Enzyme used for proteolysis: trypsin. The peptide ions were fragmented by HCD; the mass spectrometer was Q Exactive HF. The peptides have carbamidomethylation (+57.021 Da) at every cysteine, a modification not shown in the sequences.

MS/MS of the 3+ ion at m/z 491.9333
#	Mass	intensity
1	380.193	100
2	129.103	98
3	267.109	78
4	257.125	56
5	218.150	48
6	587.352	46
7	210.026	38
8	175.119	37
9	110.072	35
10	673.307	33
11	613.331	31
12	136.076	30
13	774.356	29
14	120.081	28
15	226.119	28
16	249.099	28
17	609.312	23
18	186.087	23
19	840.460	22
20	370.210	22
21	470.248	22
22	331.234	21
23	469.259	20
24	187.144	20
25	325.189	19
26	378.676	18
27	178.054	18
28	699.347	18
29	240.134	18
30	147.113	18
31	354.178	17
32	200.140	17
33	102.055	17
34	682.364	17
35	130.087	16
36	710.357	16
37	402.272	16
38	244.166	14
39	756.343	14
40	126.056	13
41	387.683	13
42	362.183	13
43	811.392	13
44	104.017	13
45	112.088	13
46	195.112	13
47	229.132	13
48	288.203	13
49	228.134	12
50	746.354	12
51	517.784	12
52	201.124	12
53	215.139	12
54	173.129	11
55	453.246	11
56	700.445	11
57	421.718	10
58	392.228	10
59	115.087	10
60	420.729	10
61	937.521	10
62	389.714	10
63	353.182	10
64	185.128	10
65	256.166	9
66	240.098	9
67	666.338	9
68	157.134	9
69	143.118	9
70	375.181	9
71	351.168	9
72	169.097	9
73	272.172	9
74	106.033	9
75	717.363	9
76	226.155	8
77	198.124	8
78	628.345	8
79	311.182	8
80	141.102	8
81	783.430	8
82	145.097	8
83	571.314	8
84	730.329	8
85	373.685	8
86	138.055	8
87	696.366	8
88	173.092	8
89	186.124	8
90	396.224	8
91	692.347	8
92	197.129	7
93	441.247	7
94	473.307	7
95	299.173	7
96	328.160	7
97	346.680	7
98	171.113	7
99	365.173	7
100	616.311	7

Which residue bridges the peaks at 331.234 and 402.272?
Gap 71.038: alanine (A), residue mass 71.037.

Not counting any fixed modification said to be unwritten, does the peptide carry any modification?
Yes, oxidation on M2.

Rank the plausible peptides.
1. AM[+15.9949]RPSNTLNAAIAK (secure, 99%)

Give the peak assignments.
m/z 112.088: immonium R-NH3
m/z 129.103: y(1)-H2O
m/z 130.087: y(1)-NH3
m/z 147.113: y(1)
m/z 200.140: y(2)-H2O
m/z 201.124: y(2)-NH3
m/z 218.150: y(2)
m/z 311.182: b(3)-CH4SO
m/z 331.234: y(3)
m/z 375.181: b(3)
m/z 378.676: b(7)-H2O²⁺
m/z 387.683: b(7)²⁺
m/z 402.272: y(4)
m/z 473.307: y(5)
m/z 587.352: y(6)
m/z 609.312: b(6)-CH4SO
m/z 673.307: b(6)
m/z 710.357: b(7)-CH4SO
m/z 756.343: b(7)-H2O
m/z 774.356: b(7)

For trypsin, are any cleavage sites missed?
None.